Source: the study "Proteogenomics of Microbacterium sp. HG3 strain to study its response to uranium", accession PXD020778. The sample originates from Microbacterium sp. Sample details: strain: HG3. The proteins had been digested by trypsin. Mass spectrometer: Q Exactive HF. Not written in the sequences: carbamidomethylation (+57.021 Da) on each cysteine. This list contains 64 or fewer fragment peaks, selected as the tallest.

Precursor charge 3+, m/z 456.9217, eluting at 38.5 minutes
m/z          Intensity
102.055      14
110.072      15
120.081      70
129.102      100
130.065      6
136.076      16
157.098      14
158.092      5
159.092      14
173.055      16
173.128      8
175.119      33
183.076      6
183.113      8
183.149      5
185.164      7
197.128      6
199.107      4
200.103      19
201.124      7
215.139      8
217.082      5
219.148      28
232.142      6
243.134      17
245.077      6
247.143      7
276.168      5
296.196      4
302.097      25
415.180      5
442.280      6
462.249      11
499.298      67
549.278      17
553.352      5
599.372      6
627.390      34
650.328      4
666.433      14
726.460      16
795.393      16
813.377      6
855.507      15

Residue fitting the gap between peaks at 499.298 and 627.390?
That is a gap of 128.092, so it matches lysine (K) (residue mass 128.095).

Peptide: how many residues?
Residue count: 13.

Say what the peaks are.
129.10 is a2; 499.30 is y5; 627.39 is y6; 175.12 is y1; 302.10 is internal-GDE; 243.13 is internal-EL; 726.46 is y7; 173.06 is internal-GD; 855.51 is y8; 157.10 is b2; 102.06 is imm(E); 215.14 is internal-EL-CO; 442.28 is y4; 245.08 is internal-DE; 232.14 is y2; 217.08 is internal-DE-CO; 158.09 is y1-NH3; 415.18 is internal-GDEL

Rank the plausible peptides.
VGDELEVKGPLGR
Estimated confidence: high, 99%

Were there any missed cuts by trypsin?
Total missed: 1 (after K8).

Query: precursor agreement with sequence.
Calc. m/z 456.9209, error +1.7 ppm.